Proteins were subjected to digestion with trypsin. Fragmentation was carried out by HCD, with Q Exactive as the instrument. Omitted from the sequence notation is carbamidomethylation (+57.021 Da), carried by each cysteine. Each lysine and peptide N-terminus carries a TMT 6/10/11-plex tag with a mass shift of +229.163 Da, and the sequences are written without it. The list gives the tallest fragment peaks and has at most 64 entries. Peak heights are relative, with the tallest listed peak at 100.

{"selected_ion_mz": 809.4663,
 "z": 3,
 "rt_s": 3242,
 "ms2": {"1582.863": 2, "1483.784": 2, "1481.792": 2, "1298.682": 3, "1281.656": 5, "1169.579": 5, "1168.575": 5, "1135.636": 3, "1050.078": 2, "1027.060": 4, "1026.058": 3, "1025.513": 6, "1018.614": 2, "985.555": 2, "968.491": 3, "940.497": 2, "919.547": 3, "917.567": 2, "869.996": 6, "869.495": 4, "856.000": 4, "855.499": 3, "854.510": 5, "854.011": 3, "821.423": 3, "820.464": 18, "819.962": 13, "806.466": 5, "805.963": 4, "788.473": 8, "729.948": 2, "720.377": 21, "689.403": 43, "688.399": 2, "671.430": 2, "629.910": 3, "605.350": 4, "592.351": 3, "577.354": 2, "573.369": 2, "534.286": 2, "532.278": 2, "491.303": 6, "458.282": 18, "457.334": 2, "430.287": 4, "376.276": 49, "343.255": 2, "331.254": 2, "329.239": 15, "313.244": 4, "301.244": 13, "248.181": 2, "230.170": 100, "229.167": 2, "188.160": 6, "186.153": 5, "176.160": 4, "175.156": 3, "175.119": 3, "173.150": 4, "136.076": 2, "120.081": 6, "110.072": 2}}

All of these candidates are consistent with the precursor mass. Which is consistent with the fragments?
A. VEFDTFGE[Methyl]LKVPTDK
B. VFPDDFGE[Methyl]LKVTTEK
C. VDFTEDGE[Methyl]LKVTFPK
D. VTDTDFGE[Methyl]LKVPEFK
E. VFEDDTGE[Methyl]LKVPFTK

Candidate A. Matched ions (b and y): 21 for A, 6 for B, 4 for C, 4 for D and 6 for E.

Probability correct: 90%
Peak labels: {"tag ion": 230.170, "y1": 376.276, "y4": 689.403, "b4": 720.377, "b10²⁺ isotope": 820.464, "b2": 458.282, "b1": 329.239, "b10²⁺": 819.962, "a1": 301.244, "y5": 788.473, "y2": 491.303, "immonium F": 120.081, "b11²⁺ isotope": 869.996, "b7": 1025.513, "y11²⁺ isotope": 854.510, "b8 isotope": 1169.579, "b8": 1168.575, "b9": 1281.656, "b11²⁺": 869.495, "b3": 605.350, "a2": 430.287, "b5": 821.423, "y3": 592.351, "b14²⁺": 1026.058, "y11²⁺": 854.011, "y7²⁺": 629.910, "b6": 968.491, "a3": 577.354, "y9²⁺": 729.948, "int(KV)": 457.334, "a6": 940.497, "int(GE[Methyl]LK)": 671.430, "y6²⁺": 573.369}